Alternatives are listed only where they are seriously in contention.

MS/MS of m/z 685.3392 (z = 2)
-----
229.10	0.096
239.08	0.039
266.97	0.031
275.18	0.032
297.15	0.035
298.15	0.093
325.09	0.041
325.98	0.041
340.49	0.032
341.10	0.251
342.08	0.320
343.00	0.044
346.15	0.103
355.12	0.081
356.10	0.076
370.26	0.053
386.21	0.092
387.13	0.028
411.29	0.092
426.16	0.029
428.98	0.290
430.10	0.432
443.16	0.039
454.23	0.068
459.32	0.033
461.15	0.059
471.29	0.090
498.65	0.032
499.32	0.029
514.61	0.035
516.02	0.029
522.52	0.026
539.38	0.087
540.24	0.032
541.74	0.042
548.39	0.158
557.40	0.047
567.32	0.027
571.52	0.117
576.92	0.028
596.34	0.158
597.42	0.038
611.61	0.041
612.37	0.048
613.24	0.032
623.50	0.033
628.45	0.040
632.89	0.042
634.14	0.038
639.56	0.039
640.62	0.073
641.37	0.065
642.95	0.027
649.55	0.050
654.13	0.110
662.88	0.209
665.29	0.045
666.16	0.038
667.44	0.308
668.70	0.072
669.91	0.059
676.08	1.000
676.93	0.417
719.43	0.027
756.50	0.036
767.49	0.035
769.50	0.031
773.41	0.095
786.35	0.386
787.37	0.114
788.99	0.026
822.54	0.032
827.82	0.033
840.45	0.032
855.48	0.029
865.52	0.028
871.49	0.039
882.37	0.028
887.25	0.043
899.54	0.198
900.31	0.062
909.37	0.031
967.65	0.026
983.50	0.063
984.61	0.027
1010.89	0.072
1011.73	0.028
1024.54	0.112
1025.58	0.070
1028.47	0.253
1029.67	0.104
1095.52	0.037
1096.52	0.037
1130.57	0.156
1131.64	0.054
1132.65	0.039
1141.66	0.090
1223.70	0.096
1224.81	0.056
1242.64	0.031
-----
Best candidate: [Carbamidomethyl]-GNIEITHSDAQK
Posterior probability: 70%
Other candidates: none of these [30%]
Neutral mass: 1368.664 Da
Interpreted peaks:
229.10 → b_2
275.18 → y_2
325.09 → b_3-NH3
342.08 → b_3
346.15 → y_3
454.23 → b_4-NH3
461.15 → y_4
471.29 → b_4
548.39 → y_5
567.32 → b_5-NH3
571.52 → y_10(2+)
667.44 → b_6-H2O
676.08 → prec-H2O(2+)
786.35 → y_7
787.37 → y_7 isotope
822.54 → b_7
899.54 → y_8
909.37 → b_8
1024.54 → b_9
1025.58 → b_9 isotope
1028.47 → y_9
1095.52 → b_10
1141.66 → y_10
1223.70 → b_11
1224.81 → b_11 isotope

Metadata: Sample species: Staphylococcus aureus subsp. aureus str. Newman. Sample details: strain: Newman; material: cells; medium: chemically defined medium without methionine; treatment: methionine addition after methionine deprivation; dose: 10 mM methionine; time: 240 min after methionine addition; method: Orbitrap Elite, label-free. Digestion was done with trypsin. The peptide ions were fragmented by CID. MS2 resolution: low (0.5 m/z tolerance).